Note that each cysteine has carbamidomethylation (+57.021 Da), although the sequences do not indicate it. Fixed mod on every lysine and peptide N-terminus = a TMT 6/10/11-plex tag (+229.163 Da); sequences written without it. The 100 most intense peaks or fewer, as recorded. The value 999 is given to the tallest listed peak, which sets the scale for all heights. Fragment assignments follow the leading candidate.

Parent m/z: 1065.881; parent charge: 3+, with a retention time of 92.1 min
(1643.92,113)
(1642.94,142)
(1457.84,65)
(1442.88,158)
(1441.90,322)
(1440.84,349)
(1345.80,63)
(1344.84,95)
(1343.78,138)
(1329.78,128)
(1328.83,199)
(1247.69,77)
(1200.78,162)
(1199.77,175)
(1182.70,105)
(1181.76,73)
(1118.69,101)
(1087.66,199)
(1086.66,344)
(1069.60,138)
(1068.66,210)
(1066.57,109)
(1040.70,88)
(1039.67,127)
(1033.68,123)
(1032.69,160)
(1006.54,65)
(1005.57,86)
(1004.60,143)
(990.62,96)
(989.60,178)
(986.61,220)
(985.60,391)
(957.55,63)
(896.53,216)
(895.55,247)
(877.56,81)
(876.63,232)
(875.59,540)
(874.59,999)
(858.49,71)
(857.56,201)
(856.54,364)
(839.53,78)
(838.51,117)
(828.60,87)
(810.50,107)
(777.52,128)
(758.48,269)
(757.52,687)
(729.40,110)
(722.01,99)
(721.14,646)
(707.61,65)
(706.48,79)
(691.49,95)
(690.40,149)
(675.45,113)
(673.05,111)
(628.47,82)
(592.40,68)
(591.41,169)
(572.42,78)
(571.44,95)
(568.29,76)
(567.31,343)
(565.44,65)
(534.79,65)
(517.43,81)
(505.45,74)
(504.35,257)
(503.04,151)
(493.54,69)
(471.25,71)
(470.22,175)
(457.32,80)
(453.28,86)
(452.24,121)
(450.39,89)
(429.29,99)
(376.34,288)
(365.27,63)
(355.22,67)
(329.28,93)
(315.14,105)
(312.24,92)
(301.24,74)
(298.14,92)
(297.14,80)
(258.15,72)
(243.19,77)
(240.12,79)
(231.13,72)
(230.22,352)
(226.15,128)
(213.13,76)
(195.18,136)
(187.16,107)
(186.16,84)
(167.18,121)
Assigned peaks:
mz,ion
376.34,y1
504.35,y2
690.40,y3
777.52,y4
874.59,y5
989.60,y6
1118.69,y7
1343.78,y9
1440.84,y10
721.14,y10(2+)
329.28,b1
457.32,b3
571.44,b4
628.47,b5
856.54,b7
985.60,b8
1086.66,b9
1199.77,b10
1328.83,b11
1642.94,b14
1039.67,b18(2+)
838.51,b7-H2O
1068.66,b9-H2O
1181.76,b10-H2O
1182.70,b10-NH3
301.24,a1
828.60,a7
957.55,a8
757.52,b6 or b13(2+)
505.45,y2 13C
875.59,y5 13C
986.61,b8 13C
990.62,y6 13C
1087.66,b9 13C
1200.78,b10 13C
1329.78,b11 13C
1344.84,y9 13C
1441.90,y10 13C
1643.92,b14 13C
Top candidate: VGANGEVETLEQGELPPQEDPSWQK [secure, 99%]
Modified residues: only the fixed ones
Chemical formula: C134[13C]8H221N33[15N]2O48
Explained intensity: 55%
Bonds covered: 19 of 24
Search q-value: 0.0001
From protein: Transcriptional repressor CTCF (CTCF, P49711)
Location: 169-193

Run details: Organism: Homo sapiens. enzyme=trypsin. Mass spectrometer: Orbitrap Fusion. Fragmentation method: HCD. Expect fragment mass errors of up to 0.5 m/z.